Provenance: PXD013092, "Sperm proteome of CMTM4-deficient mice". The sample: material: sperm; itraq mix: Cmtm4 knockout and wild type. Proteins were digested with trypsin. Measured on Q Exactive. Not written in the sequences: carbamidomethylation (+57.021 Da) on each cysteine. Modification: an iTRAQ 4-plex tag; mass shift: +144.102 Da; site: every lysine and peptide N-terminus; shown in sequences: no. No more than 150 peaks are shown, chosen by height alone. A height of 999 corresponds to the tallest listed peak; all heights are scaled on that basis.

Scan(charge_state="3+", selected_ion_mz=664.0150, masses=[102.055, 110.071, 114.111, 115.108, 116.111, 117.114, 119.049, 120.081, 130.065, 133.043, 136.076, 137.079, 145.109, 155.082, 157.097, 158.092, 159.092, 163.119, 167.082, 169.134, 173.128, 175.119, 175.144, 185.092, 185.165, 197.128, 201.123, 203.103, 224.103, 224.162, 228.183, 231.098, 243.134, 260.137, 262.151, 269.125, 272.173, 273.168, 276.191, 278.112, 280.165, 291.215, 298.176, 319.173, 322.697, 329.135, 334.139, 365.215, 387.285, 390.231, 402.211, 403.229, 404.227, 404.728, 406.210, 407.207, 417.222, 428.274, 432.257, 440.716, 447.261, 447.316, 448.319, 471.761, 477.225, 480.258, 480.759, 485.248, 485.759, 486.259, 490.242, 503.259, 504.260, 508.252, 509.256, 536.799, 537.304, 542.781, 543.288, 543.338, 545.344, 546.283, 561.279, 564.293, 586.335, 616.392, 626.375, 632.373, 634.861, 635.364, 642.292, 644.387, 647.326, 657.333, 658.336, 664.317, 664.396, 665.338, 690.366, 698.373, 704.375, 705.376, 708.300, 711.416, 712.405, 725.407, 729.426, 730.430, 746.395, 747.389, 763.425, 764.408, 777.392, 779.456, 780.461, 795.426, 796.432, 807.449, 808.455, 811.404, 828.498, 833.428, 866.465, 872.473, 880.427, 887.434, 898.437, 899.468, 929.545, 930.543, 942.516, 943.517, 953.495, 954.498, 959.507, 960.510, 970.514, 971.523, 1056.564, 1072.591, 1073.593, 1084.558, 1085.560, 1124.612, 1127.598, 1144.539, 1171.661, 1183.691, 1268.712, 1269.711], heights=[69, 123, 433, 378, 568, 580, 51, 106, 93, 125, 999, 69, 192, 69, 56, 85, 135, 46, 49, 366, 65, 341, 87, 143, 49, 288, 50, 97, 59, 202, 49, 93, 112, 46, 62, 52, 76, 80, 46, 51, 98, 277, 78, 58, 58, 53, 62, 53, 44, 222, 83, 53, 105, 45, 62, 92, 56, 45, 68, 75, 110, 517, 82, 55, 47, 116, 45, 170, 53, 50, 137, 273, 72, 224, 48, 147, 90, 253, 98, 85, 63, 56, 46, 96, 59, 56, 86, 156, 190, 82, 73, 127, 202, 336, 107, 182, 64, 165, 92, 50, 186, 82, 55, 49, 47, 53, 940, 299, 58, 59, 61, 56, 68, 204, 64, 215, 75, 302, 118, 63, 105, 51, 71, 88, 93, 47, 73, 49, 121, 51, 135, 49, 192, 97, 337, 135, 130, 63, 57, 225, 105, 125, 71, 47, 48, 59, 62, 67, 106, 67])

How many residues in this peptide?
A total of 18 residues.

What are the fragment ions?
175.12 → y1
262.15 → y2
319.17 → y3
432.26 → y4
545.34 → y5
632.37 → y6
729.43 → y7
365.22 → y7 2+
828.50 → y8
929.55 → y9
273.17 → b1
402.21 → b2
503.26 → b3
657.33 → b5
811.40 → b7
898.44 → b8
158.09 → y1-NH3
711.42 → y7-H2O
712.41 → y7-NH3
485.25 → b3-H2O
880.43 → b8-H2O
1144.54 → b10-H2O
280.17 → internal TVP-H2O
298.18 → internal TVP
102.06 → immonium E
136.08 → immonium Y
145.11 → whole tag
114.11 → tag reporter
115.11 → tag reporter
116.11 → tag reporter
117.11 → tag reporter
137.08 → immonium Y M+1
504.26 → b3 M+1
658.34 → b5 M+1
730.43 → y7 M+1
930.54 → y9 M+1

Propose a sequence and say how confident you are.
QETPGPGSYTVPSLLGSR (secure)

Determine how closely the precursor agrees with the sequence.
The deviation from the calculated m/z of 664.0169 is -2.9 ppm.

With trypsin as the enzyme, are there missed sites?
Zero.

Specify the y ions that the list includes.
y1, y2, y3, y4, y5, y6, y7, y8 and y9.

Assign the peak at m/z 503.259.
m/z 503.259 corresponds to b3, i.e. the first 3 residues (QET), charge 1+.